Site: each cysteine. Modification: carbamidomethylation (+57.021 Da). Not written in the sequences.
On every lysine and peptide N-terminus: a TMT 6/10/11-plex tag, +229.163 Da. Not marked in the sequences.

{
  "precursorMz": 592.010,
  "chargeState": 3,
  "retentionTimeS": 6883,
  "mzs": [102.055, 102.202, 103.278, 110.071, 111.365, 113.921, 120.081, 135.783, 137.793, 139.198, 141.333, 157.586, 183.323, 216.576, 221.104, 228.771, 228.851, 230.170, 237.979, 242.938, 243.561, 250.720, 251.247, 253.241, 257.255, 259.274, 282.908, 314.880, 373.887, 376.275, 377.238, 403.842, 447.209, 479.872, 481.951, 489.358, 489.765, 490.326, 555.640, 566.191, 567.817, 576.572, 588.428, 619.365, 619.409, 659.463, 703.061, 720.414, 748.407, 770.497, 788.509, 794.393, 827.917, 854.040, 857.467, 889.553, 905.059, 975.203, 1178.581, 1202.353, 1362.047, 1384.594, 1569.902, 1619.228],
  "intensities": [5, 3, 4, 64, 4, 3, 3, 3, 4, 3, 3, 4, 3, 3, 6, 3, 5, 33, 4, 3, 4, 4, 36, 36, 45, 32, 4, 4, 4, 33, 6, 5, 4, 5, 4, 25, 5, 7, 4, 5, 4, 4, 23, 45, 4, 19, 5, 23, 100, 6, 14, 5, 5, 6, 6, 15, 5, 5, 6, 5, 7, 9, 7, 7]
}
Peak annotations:
* 748.41 = b4+
* 110.07 = H immonium
* 619.37 = b3+
* 376.28 = y1+
* 230.17 = tag ion
* 489.36 = y2+
* 720.41 = a4+
* 588.43 = y3+
* 659.46 = y4+
* 889.55 = y6+
* 788.51 = y5+
* 490.33 = b2+
* 770.50 = y5-H2O+
* 377.24 = b1+
* 102.06 = E immonium
* 120.08 = F immonium
Candidate peptides:
  FIEEHTEAVLK (0.99)
Modified residues: only the fixed ones
Elemental formula: C76[13C]8H134N16[15N]2O23
Theoretical neutral mass: 1773.0078 Da
Intensity explained: 55%
Organism: Mytilus galloprovincialis

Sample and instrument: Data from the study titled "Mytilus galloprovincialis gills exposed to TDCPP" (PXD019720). Taxonomy: Mytilus galloprovincialis. Experimental condition: run type: fraction series; material: gills; mixed conditions: control, solvent control (acetone) and TDCPP 10 µg/L at 7 and 28 days; extract: high pH reversed-phase peptide fraction; fraction: fraction 4. Enzyme: trypsin. The mass spectrometer was LTQ Orbitrap Elite.